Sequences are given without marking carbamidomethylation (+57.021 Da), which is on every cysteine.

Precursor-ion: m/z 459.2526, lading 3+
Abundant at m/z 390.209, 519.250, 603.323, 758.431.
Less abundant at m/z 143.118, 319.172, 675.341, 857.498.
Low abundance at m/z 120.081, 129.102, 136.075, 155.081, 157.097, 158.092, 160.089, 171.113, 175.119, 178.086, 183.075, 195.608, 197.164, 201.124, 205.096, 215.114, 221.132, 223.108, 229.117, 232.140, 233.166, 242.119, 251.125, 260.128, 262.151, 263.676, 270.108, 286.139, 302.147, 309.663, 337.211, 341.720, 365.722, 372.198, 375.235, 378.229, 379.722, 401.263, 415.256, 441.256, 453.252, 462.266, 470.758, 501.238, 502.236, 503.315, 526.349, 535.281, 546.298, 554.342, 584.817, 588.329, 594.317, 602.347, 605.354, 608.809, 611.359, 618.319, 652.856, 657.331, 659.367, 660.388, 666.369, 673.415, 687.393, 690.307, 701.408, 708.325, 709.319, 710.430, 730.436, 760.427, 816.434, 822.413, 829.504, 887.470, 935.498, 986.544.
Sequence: AVNRLFGVEASGR [99%]
Mods: none
Chemical formula: C59H98N20O18
Precursor error: -0.6 ppm
Bonds covered: 12 of 12
Order not shown by the fragments: none
Ion assignments:
y11++ 603.323
y5 519.250
b7 758.431
y4 390.209
a2 143.118
y7 675.341
y3 319.172
b8 857.498
Imm-F 120.081
b6 701.408
y12++ 652.856
y5-H2O 501.238
b5 554.342
b2 171.113
y11-H2O++ 594.317
y2 232.140
int. GV-CO 129.102
b4 441.256
y6 618.319
a8 829.504
y5-H2O++ 251.125
y8 822.413
a6 673.415
b7++ 379.722
int. GV 157.097
y10++ 546.298
y1 175.119
b9 986.544
int. VE 229.117
y3-NH3 302.147
y6++ 309.663
int. VE-CO 201.124
precursor-H2O+++ 453.252
a5 526.349
a7 730.436
y7-H2O 657.331
b4++ 221.132
y2-NH3 215.114
y3++ 160.089
y4++ 195.608
y1-NH3 158.092
int. FG 205.096
int. GVE 286.139
y9 935.498
y5++ 260.128
y4-H2O 372.198

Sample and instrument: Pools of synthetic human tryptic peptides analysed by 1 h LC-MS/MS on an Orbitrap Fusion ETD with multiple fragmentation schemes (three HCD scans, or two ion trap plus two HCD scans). Experimental condition: run type: standard. Acquired with HCD fragmentation. Source: synthetic peptides.